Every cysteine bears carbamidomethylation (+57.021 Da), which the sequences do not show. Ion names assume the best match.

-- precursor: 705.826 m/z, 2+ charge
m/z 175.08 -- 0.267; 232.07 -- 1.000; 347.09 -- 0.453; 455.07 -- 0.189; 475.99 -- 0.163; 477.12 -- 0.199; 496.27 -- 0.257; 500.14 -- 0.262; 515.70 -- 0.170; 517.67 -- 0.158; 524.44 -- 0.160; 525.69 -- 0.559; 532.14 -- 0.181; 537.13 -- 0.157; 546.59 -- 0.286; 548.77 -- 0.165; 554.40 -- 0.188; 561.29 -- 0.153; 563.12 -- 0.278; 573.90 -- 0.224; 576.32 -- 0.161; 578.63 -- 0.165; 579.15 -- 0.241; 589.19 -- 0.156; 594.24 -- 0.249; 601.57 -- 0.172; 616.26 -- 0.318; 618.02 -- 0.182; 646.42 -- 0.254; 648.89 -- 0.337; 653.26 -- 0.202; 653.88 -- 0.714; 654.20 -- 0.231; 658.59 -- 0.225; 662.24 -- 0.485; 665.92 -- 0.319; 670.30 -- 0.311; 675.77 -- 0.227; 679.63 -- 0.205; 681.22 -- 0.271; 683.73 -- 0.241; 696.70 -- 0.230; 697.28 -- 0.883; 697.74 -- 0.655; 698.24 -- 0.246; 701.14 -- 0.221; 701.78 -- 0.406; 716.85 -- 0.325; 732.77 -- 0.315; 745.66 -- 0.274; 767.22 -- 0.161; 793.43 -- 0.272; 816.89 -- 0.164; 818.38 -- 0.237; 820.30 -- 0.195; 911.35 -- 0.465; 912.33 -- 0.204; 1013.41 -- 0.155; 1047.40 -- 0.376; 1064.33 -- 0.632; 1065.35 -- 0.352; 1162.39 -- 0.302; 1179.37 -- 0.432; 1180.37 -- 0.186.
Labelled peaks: 175.08 -> y1 | 232.07 -> y2 | 347.09 -> y3 | 563.12 -> y5 | 616.26 -> a5 | 697.28 -> prec-H2O²⁺ | 697.74 -> prec-NH3²⁺ | 701.14 -> b6 | 767.22 -> y7 | 820.30 -> a7 | 1047.40 -> b9-NH3 | 1064.33 -> b9 | 1065.35 -> b9 iso1 | 1162.39 -> b10-NH3 | 1179.37 -> b10 | 1180.37 -> b10 iso1
Assignment: RLENMGFTDDGR [high]
Molecular formula: C57H91N19O21S; Theoretical neutral mass: 1409.6358 Da; Matched intensity: 36%; Bond coverage: 6 of 11; Source protein: Photosystem II assembly protein Ycf48 (ycf48, Q10YT1); Position in protein: 216-227; Precursor neutral mass: 1409.637 Da

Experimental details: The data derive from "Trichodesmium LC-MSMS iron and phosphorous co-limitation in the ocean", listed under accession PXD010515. Species sampled: Trichodesmium erythraeum IMS101. Conditions of this sample: strain: IMS101. The proteins had been digested by trypsin. Note that the instrument was Orbitrap Fusion. Fragments were measured at unit resolution, so match them within 0.5 m/z.